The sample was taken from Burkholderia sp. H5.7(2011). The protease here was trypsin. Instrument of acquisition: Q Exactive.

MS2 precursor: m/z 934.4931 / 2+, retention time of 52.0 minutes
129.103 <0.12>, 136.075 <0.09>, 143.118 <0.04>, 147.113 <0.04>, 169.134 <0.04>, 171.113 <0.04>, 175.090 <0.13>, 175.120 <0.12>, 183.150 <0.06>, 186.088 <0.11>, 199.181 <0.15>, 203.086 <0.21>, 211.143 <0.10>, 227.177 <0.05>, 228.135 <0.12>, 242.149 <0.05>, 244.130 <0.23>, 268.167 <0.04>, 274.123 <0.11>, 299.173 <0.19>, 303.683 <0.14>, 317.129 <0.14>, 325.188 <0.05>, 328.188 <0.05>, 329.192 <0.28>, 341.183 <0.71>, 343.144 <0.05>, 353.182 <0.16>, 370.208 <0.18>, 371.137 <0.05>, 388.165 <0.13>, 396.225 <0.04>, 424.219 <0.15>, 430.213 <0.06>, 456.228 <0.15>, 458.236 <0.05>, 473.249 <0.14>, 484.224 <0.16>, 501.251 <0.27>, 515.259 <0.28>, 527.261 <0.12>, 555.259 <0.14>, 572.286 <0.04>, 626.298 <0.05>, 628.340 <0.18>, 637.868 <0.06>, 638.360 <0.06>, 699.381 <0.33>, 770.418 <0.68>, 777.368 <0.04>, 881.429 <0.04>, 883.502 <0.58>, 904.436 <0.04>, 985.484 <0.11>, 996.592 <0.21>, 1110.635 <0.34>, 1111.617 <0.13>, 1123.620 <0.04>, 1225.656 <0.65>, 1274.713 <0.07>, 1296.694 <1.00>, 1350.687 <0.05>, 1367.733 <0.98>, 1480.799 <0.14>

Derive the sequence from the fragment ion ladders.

The precursor's neutral mass is 1866.972 Da, given m/z 934.4931 and charge 2+.

The y series is read from the C-terminus and starts from water plus a proton (19.018):
y1 175.120: +156.102 = R
y3 329.192: +154.072 = maybe G + P; order not shown
y4 458.236: +129.044 = E
y5 515.259: +57.023 = G
y6 628.340: +113.081 = L/I
y7 699.381: +71.041 = A
y8 770.418: +71.037 = A
y9 883.502: +113.084 = L/I
y10 996.592: +113.090 = L/I
y11 1110.635: +114.043 = N
y12 1225.656: +115.021 = D
y13 1296.694: +71.038 = A
y14 1367.733: +71.039 = A
Taking the last y ion from MH+ leaves 500.25 = unidentified residues

Reading the b ions from the N-terminus, with a proton (1.007) as the start:
b2 203.086: +202.079 = maybe A + M, or D + S, or T + T; order not shown
b3 274.123: +71.037 = A
b4 388.165: +114.042 = N
b5 501.251: +113.086 = L/I
b6 572.286: +71.035 = A
b? 985.484: +413.198 = unidentified residues

Sequence with mass gaps: (202.079 Da)ANLAADNLLAALGE(154.072 Da)R. Leu and Ile weigh the same, so both are written L.

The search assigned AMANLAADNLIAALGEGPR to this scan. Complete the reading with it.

AM weighs 202.078, for the gap of 202.079.
GP weighs 154.074, for the gap of 154.072.
The peptide's calculated mass is 1866.962 Da.

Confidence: near certain
Peaks accounted for: 143.12: internal LG-CO, 171.11: internal LG, 175.09: a2, 175.12: y1, 186.09: internal AN, 199.18: internal LI-CO, 203.09: b2, 227.18: internal LI, 228.14: internal NL, 242.15: internal ALG, 274.12: b3, 299.17: internal ANL, 317.13: internal MAN, 329.19: y3, 370.21: internal ANLA, 371.14: b4-NH3, 388.17: b4, 430.21: internal MANL, 458.24: y4, 484.22: b5-NH3, 501.25: b5, 515.26: y5, 555.26: b6-NH3, 572.29: b6, 626.30: b7-NH3, 628.34: y6, 699.38: y7, 770.42: y8, 883.50: y9, 985.48: b10, 996.59: y10, 1110.64: y11, 1225.66: y12, 1296.69: y13, 1367.73: y14